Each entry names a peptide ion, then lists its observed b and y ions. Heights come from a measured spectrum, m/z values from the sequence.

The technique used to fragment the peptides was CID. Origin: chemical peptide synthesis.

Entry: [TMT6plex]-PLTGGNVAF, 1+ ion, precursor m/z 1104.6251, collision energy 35
868.509, 1.00 "b7"
939.546, 0.89 "b8"
769.441, 0.75 "b6"
541.355, 0.14 "b3"
440.307, 0.13 "b2"
655.398, 0.09 "b5"
598.376, 0.08 "b4"

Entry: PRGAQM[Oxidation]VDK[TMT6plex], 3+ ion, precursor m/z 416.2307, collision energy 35
491.303, 1.00 "y2"
329.160, 0.56 "b6²⁺"
378.695, 0.38 "b7²⁺"
436.208, 0.31 "b8²⁺"
376.276, 0.30 "y1"
590.371, 0.26 "y3"
369.207, 0.18 "y4²⁺"
510.278, 0.13 "b5"
657.314, 0.13 "b6"
295.689, 0.07 "y3²⁺"
382.220, 0.06 "b4"
255.643, 0.03 "b5²⁺"
246.155, 0.02 "y2²⁺"
254.161, 0.02 "b2"
311.183, 0.02 "b3"
433.236, 0.02 "y5²⁺"
497.265, 0.02 "y7²⁺"
575.316, 0.01 "y8²⁺"

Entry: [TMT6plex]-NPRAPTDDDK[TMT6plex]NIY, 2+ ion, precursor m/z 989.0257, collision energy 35
766.466, 1.00 "y4"
1211.585, 0.72 "b9"
881.493, 0.60 "y5"
1096.558, 0.60 "b8"
841.947, 0.54 "b11²⁺"
1212.595, 0.33 "y8"
981.531, 0.32 "b7"
898.489, 0.29 "b12²⁺"
996.520, 0.29 "y6"
817.423, 0.23 "y12²⁺"
597.367, 0.13 "b3"
668.404, 0.10 "b4"
784.925, 0.10 "b10²⁺"
1309.647, 0.10 "y9"
344.213, 0.09 "b1"
866.505, 0.08 "b6"
1380.684, 0.08 "y10"
606.801, 0.07 "y8²⁺"
1111.547, 0.06 "y7"
765.457, 0.05 "b5"
1633.838, 0.04 "y12"
556.277, 0.03 "y7²⁺"
606.296, 0.03 "b9²⁺"
655.327, 0.03 "y9²⁺"
768.896, 0.03 "y11²⁺"
491.269, 0.02 "b7²⁺"

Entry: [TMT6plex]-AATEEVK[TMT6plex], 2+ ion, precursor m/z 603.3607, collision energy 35
376.276, 1.00 "y1"
731.377, 0.84 "b5"
475.344, 0.74 "y2"
905.514, 0.69 "y6"
830.446, 0.64 "b6"
834.477, 0.64 "y5"
473.292, 0.62 "b3"
301.207, 0.58 "b1"
733.429, 0.44 "y4"
372.244, 0.40 "b2"
367.218, 0.02 "y4²⁺"
604.387, 0.01 "y3"

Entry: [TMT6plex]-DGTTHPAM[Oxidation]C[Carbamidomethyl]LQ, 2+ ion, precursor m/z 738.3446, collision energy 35
665.310, 1.00 "b10²⁺"
741.373, 0.80 "b5"
608.768, 0.68 "b9²⁺"
604.314, 0.44 "b4"
528.753, 0.42 "b8²⁺"
909.463, 0.37 "b7"
455.235, 0.19 "b7²⁺"
503.266, 0.16 "b3"
345.197, 0.14 "b1"
1056.498, 0.14 "b8"
567.227, 0.13 "y4"
872.375, 0.09 "y7"
1131.492, 0.09 "y10"
420.191, 0.08 "y3"
371.190, 0.06 "b5²⁺"
537.739, 0.06 "y9²⁺"
402.219, 0.04 "b2"
638.264, 0.03 "y5"
838.426, 0.03 "b6"
973.423, 0.03 "y8"
260.160, 0.02 "y2"
419.716, 0.02 "b6²⁺"
1329.613, 0.02 "b10"
1216.529, 0.01 "b9"

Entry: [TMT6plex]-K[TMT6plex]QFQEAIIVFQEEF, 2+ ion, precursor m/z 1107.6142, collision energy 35
708.934, 1.00 "b8²⁺"
758.469, 0.85 "b9²⁺"
652.392, 0.76 "b7²⁺"
1025.075, 0.63 "b13²⁺"
1416.861, 0.53 "b8"
1515.930, 0.52 "b9"
1303.777, 0.48 "b7"
960.553, 0.47 "b12²⁺"
896.032, 0.31 "b11²⁺"
832.003, 0.24 "b10²⁺"
1190.693, 0.20 "b6"
1662.998, 0.16 "b10"
1119.656, 0.11 "b5"
990.614, 0.08 "b4"
587.428, 0.05 "b1"
699.298, 0.05 "y5"
1024.535, 0.05 "y8"
862.555, 0.04 "b3"
715.487, 0.03 "b2"
911.451, 0.03 "y7"
552.230, 0.02 "y4"
798.367, 0.02 "y6"
1791.057, 0.02 "b11"
424.171, 0.01 "y3"

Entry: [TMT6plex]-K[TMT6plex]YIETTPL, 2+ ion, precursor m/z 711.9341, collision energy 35
597.860, 1.00 "b6²⁺"
1194.714, 0.30 "b6"
547.337, 0.29 "b5²⁺"
496.813, 0.19 "b4²⁺"
229.155, 0.14 "y2"
646.387, 0.09 "b7²⁺"
992.618, 0.08 "b4"
1093.666, 0.08 "b5"
863.576, 0.05 "b3"
587.428, 0.04 "b1"
330.202, 0.03 "y3"
750.491, 0.03 "b2"

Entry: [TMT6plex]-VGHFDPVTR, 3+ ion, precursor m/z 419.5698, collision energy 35
393.211, 1.00 "b5²⁺"
472.288, 0.63 "y4"
523.319, 0.20 "b3"
262.163, 0.15 "b3²⁺"
587.315, 0.11 "y5"
236.648, 0.08 "y4²⁺"
335.697, 0.07 "b4²⁺"
386.260, 0.07 "b2"
734.383, 0.05 "y6"
276.167, 0.02 "y2"
367.695, 0.02 "y6²⁺"
375.235, 0.02 "y3"
785.414, 0.02 "b5"
175.119, 0.01 "y1"

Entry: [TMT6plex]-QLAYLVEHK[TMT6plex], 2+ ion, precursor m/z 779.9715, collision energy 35
513.335, 1.00 "y2"
1046.608, 0.94 "b7"
705.413, 0.84 "b4"
818.497, 0.84 "b5"
376.276, 0.75 "y1"
917.566, 0.74 "b6"
741.446, 0.73 "y4"
542.350, 0.71 "b3"
1017.593, 0.69 "y6"
642.377, 0.63 "y3"
1201.714, 0.63 "y8"
1088.630, 0.59 "y7"
854.530, 0.56 "y5"
358.229, 0.55 "b1"
471.313, 0.50 "b2"
1183.667, 0.38 "b8"
592.337, 0.12 "b8²⁺"
601.361, 0.07 "y8²⁺"
544.819, 0.02 "y7²⁺"
427.768, 0.01 "y5²⁺"
509.300, 0.01 "y6²⁺"

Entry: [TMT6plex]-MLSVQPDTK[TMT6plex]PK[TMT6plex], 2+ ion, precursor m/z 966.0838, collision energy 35
1143.714, 1.00 "y6"
931.634, 0.97 "y4"
788.454, 0.88 "b5"
561.327, 0.85 "b3"
1000.534, 0.58 "b7"
729.923, 0.40 "b9²⁺"
473.328, 0.35 "y2"
660.395, 0.31 "b4"
885.507, 0.29 "b6"
1458.839, 0.25 "b9"
785.982, 0.24 "y10²⁺"
474.295, 0.21 "b2"
376.276, 0.19 "y1"
1370.841, 0.19 "y8"
1457.873, 0.19 "y9"
830.586, 0.16 "y3"
361.211, 0.15 "b1"
572.361, 0.14 "y6²⁺"
1271.772, 0.14 "y7"
1046.661, 0.13 "y5"
685.924, 0.08 "y8²⁺"
778.450, 0.07 "b10²⁺"
1101.581, 0.07 "b8"
1570.957, 0.07 "y10"
1555.892, 0.05 "b10"
636.390, 0.03 "y7²⁺"

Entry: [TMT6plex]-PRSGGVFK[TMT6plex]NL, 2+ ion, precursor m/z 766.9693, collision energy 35
701.422, 1.00 "b9²⁺"
644.401, 0.32 "b8²⁺"
1050.615, 0.11 "y8"
750.471, 0.09 "y4"
603.403, 0.06 "y3"
930.536, 0.05 "b7"
963.582, 0.05 "y7"
483.324, 0.03 "b2"
783.467, 0.03 "b6"
684.399, 0.02 "b5"
906.561, 0.02 "y6"
1287.794, 0.02 "b8"
570.356, 0.01 "b3"
849.540, 0.01 "y5"

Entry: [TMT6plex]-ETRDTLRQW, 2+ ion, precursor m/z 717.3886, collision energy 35
615.344, 1.00 "b8²⁺"
538.286, 0.71 "y8²⁺"
703.389, 0.68 "y5"
731.389, 0.47 "b4"
551.314, 0.46 "b7²⁺"
616.362, 0.34 "b3"
818.416, 0.18 "y6"
359.213, 0.15 "b1"
602.341, 0.13 "y4"
1075.564, 0.12 "y8"
489.257, 0.04 "y3"
473.264, 0.03 "b6²⁺"
945.520, 0.03 "b6"
460.260, 0.02 "b2"
487.762, 0.02 "y7²⁺"
1101.621, 0.02 "b7"
366.198, 0.01 "b4²⁺"
832.436, 0.01 "b5"
974.517, 0.01 "y7"

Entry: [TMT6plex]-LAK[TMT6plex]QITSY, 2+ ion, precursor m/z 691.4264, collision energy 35
557.373, 1.00 "b6²⁺"
506.850, 0.72 "b5²⁺"
600.889, 0.63 "b7²⁺"
450.308, 0.54 "b4²⁺"
1039.599, 0.29 "y7"
343.254, 0.13 "b1"
968.561, 0.12 "y6"
771.549, 0.08 "b3"
414.291, 0.07 "b2"
899.608, 0.06 "b4"
1012.692, 0.06 "b5"
611.304, 0.02 "y5"
269.113, 0.01 "y2"
484.784, 0.01 "y6²⁺"
1113.740, 0.01 "b6"